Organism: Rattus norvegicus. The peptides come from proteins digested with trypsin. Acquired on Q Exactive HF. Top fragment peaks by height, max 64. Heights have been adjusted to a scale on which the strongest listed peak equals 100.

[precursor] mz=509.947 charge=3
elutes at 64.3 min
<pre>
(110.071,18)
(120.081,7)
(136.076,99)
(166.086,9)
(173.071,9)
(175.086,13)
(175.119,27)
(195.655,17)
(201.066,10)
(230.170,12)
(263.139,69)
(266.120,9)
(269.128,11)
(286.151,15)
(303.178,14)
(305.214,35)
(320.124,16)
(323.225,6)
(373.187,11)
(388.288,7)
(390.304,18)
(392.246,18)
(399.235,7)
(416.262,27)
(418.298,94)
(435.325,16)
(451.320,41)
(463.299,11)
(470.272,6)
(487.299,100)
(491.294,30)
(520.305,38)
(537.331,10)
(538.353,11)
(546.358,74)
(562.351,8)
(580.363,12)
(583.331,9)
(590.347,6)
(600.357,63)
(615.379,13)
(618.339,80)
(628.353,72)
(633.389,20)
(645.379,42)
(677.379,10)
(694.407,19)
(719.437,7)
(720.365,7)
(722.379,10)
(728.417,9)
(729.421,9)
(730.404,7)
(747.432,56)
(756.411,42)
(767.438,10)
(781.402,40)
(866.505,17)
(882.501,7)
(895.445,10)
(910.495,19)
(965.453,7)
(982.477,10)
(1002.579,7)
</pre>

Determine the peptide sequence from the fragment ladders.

Precursor record: m/z 509.947 | charge 3+ | neutral mass 1526.819 Da.

Series: y; read from: C-terminus; start: water plus a proton (19.018):
y1 175.119: +156.101 = R
y2 303.178: +128.059 = Q
y3 416.262: +113.084 = L/I
y4 487.299: +71.037 = A
y5 618.339: +131.040 = M
y6 781.402: +163.063 = Y
y7 895.445: +114.043 = N
y8 982.477: +87.032 = S
From the end of the y ladder to the whole peptide (MH+): 545.35 = a gap that could be L/I + Q, after taking off the terminal +304.21

b ladder from the N-terminus, baseline proton = 1.007:
b1 418.298: +417.291 = L/I with the terminal +304.21
b2 546.358: +128.060 = Q
b3 633.389: +87.031 = S
b4 747.432: +114.043 = N
b5 910.495: +163.063 = Y

This spectrum was matched to (+304.21)-IQSNYMALQR, which has a computed mass of 1526.820 Da. Telling L from I takes more than these masses.

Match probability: 99%
Peak assignments:
- 487.299: y4
- 136.076: immonium Y
- 418.298: b1
- 618.339: y5
- 546.358: b2
- 747.432: b4
- 781.402: y6
- 305.214: tag ion
- 416.262: y3
- 175.119: y1
- 633.389: b3
- 910.495: b5
- 390.304: a1
- 286.151: y2-NH3
- 303.178: y2
- 615.379: b3-H2O
- 982.477: y8
- 895.445: y7
- 729.421: b4-H2O
- 730.404: b4-NH3
- 719.437: a4
- 965.453: y8-NH3
- 882.501: a5
- 399.235: y3-NH3
- 470.272: y4-NH3